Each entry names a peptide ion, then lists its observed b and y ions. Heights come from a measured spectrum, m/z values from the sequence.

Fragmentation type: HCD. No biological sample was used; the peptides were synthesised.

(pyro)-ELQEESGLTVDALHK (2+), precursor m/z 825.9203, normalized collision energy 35
<pre>
[147.113,12] <y1>
[225.123,24] <b2>
[284.172,53] <y2>
[353.182,100] <b3>
[397.256,14] <y3>
[468.293,23] <y4>
[482.225,33] <b4>
[583.320,21] <y5>
[611.267,11] <b5>
[682.388,13] <y6>
[698.299,3] <b6>
[783.436,31] <y7>
[896.520,7] <y8>
[953.541,24] <y9>
[1040.573,36] <y10>
[1169.616,13] <y11>
[1298.659,7] <y12>
</pre>

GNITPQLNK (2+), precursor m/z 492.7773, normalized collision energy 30
<pre>
[147.113,5] <y1>
[172.072,48] <b2>
[261.156,9] <y2>
[285.156,11] <b3>
[300.179,10] <y5^2+>
[350.703,3] <y6^2+>
[374.240,13] <y3>
[386.203,14] <b4>
[502.298,4] <y4>
[599.351,100] <y5>
[700.399,56] <y6>
[813.483,12] <y7>
</pre>

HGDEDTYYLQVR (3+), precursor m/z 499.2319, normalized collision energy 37
<pre>
[175.119,33] <y1>
[195.088,20] <b2>
[258.169,2] <y4^2+>
[274.187,16] <y2>
[310.115,19] <b3>
[328.120,2] <b6^2+>
[402.246,57] <y3>
[439.157,22] <b4>
[515.330,97] <y4>
[554.184,42] <b5>
[655.232,35] <b6>
[678.393,100] <y5>
[818.295,15] <b7>
[841.457,15] <y6>
[981.358,4] <b8>
</pre>

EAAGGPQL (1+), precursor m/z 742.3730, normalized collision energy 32
<pre>
[201.087,3] <b2>
[260.160,8] <y2>
[357.213,100] <y3>
[386.167,7] <b5>
[414.235,18] <y4>
[471.256,11] <y5>
[483.220,3] <b6>
[542.293,12] <y6>
[611.278,4] <b7>
[613.330,1] <y7>
</pre>

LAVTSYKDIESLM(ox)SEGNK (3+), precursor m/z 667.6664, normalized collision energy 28
<pre>
[147.113,6] <y1>
[185.128,68] <b2>
[261.156,2] <y2>
[284.197,15] <b3>
[318.177,12] <y3>
[341.147,4] <y6^2+>
[385.245,6] <b4>
[397.689,4] <y7^2+>
[441.205,5] <y8^2+>
[447.220,4] <y4>
[472.277,1] <b5>
[496.277,1] <b9^2+>
[534.252,24] <y5>
[604.314,2] <b11^2+>
[635.340,2] <b6>
[681.287,33] <y6>
[683.830,8] <y12^2+>
[765.361,17] <y13^2+>
[794.371,10] <y7>
[808.877,33] <y14^2+>
[859.401,100] <y15^2+>
[878.462,11] <b8>
[881.403,29] <y8>
[908.935,83] <y16^2+>
[944.454,40] <y17^2+>
[991.546,6] <b9>
[1010.446,16] <y9>
[1120.589,7] <b10>
[1123.530,5] <y10>
[1207.620,6] <b11>
[1238.557,13] <y11>
[1366.652,2] <y12>
</pre>

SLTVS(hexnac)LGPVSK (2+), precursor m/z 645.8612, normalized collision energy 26
<pre>
[147.113,4] <y1>
[201.123,88] <b2>
[234.145,31] <y2>
[302.171,43] <b3>
[401.239,11] <b4>
[430.266,50] <y4>
[487.287,100] <y5>
[600.372,39] <y6>
[890.483,30] <y7>
[958.509,1] <b8>
[989.551,16] <y8>
[1090.599,34] <y9>
</pre>

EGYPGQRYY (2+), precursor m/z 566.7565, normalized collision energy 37
<pre>
[182.081,7] <y1>
[187.071,15] <b2>
[345.145,2] <y2>
[350.135,1] <b3>
[392.193,29] <y6^2+>
[501.246,6] <y3>
[629.304,11] <y4>
[686.326,70] <y5>
[783.378,100] <y6>
[946.442,2] <y7>
[1003.463,2] <y8>
</pre>

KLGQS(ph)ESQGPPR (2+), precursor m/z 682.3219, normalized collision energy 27
<pre>
[175.119,14] <y1>
[242.186,53] <b2>
[272.172,8] <y2>
[299.208,8] <b3>
[369.224,44] <y3>
[426.246,67] <y4>
[554.305,21] <y5>
[561.732,20] <y10^2+>
[618.274,46] <y11^2+>
[641.337,60] <y6>
[723.307,15] <b6>
[770.379,51] <y7>
[810.339,11] <b7>
[937.378,32] <y8>
[938.398,29] <b8>
[995.419,21] <b9>
[1122.458,100] <y10>
[1235.542,24] <y11>
</pre>

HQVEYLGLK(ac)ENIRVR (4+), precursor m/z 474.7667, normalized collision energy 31
<pre>
[175.119,10] <y1>
[266.125,12] <b2>
[274.187,2] <y2>
[329.211,3] <y5^2+>
[365.193,7] <b3>
[393.733,7] <y6^2+>
[478.785,19] <y7^2+>
[494.236,25] <b4>
[535.327,13] <y8^2+>
[563.838,100] <y9^2+>
[620.380,18] <y10^2+>
[657.299,29] <b5>
[701.912,4] <y11^2+>
[786.458,2] <y6>
[827.405,2] <b7>
</pre>

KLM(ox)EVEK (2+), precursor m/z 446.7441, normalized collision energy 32
<pre>
[147.113,100] <y1>
[276.155,15] <y2>
[375.224,11] <y3>
[518.264,11] <b4>
[617.333,20] <b5>
[651.302,18] <y5>
[746.375,18] <b6>
[764.386,60] <y6>
</pre>

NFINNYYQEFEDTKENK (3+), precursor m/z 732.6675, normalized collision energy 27
<pre>
[147.113,4] <y1>
[261.156,16] <y2>
[262.119,66] <b2>
[310.174,2] <y5^2+>
[375.203,31] <b3>
[390.198,7] <y3>
[432.209,2] <y7^2+>
[489.246,2] <b4>
[505.743,4] <y8^2+>
[518.293,5] <y4>
[570.264,3] <y9^2+>
[603.289,2] <b5>
[619.341,12] <y5>
[634.294,6] <y10^2+>
[715.825,20] <y11^2+>
[734.368,13] <y6>
[766.352,5] <b6>
[797.357,16] <y12^2+>
[854.378,27] <y13^2+>
[863.411,13] <y7>
[903.902,6] <b14^2+>
[911.400,91] <y14^2+>
[967.942,94] <y15^2+>
[968.423,100] <b15^2+>
[1010.479,19] <y8>
[1041.476,4] <y16^2+>
[1139.521,16] <y9>
[1267.580,14] <y10>
[1430.643,14] <y11>
[1593.707,3] <y12>
</pre>

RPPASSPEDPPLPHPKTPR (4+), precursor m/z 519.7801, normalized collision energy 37
<pre>
[175.119,7] <y1>
[254.161,4] <b2>
[255.145,2] <b5^2+>
[272.172,4] <y2>
[298.661,2] <b6^2+>
[299.687,11] <y5^2+>
[347.188,6] <b7^2+>
[348.210,2] <y9^3+>
[368.217,5] <y6^2+>
[373.219,4] <y3>
[380.561,15] <y10^3+>
[416.743,26] <y7^2+>
[422.251,6] <b4>
[469.222,2] <b9^2+>
[473.285,5] <y8^2+>
[494.268,3] <y13^3+>
[501.314,3] <y4>
[509.283,9] <b5>
[521.811,27] <y9^2+>
[552.290,3] <y15^3+>
[570.338,100] <y10^2+>
[596.315,43] <b6>
[598.367,49] <y5>
[692.373,2] <y12^2+>
[735.426,4] <y6>
[822.410,8] <b8>
[832.479,37] <y7>
[937.437,17] <b9>
[945.563,5] <y8>
[1042.616,9] <y9>
[1139.668,2] <y10>
</pre>

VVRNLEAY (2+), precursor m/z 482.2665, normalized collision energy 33
<pre>
[182.081,100] <y1>
[199.144,2] <b2>
[253.118,14] <y2>
[355.245,3] <b3>
[356.211,1] <b6^2+>
[469.288,7] <b4>
[582.372,13] <b5>
[711.415,60] <b6>
[765.389,7] <y6>
[782.452,23] <b7>
[864.457,2] <y7>
</pre>